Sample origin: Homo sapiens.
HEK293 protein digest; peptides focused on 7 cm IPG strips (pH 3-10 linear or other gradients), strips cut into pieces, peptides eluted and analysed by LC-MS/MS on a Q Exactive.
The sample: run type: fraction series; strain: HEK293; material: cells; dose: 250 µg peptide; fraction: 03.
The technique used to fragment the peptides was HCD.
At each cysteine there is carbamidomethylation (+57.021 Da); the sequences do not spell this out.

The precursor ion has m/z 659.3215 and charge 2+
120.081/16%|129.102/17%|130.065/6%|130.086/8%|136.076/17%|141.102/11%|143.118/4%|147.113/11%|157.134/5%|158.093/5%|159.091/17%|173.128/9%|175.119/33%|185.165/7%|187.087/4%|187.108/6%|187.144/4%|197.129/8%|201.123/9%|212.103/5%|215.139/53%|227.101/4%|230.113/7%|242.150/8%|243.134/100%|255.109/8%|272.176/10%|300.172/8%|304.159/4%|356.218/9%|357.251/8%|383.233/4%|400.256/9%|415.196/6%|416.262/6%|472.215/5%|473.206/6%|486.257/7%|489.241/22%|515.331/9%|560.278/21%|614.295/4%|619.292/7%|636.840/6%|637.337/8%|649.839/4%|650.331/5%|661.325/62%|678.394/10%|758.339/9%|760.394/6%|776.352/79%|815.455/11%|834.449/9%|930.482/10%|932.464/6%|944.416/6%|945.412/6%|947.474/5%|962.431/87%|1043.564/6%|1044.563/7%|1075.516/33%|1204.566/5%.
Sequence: LQ[+0.9840]IWDTAGQER (confidence 50%); else LQ[+0.9840]LWDTAGQER (confidence 20%); else IQ[+0.9840]LWDTAGQER (confidence 10%); else IQ[+0.9840]IWDTAGQER (confidence 10%)
The I/L forms fit the peaks equally well.
Annotation (best match):
| m/z | ion |
|---|---|
| 158.093 | y1-NH3 |
| 159.091 | W immonium |
| 175.119 | y1 |
| 212.103 | internal TAG-H2O |
| 215.139 | a2 |
| 230.113 | internal TAG |
| 243.134 | b2 |
| 272.176 | internal IW-CO |
| 300.172 | internal IW |
| 304.159 | y2 |
| 356.218 | b3 |
| 415.196 | y3-NH3 |
| 472.215 | y4-NH3 |
| 473.206 | y8-NH3²⁺ |
| 489.241 | y4 |
| 560.278 | y5 |
| 661.325 | y6 |
| 758.339 | y7-H2O |
| 776.352 | y7 |
| 944.416 | y8-H2O |
| 945.412 | y8-NH3 |
| 962.431 | y8 |
| 1075.516 | y9 |
| 1204.566 | y10 |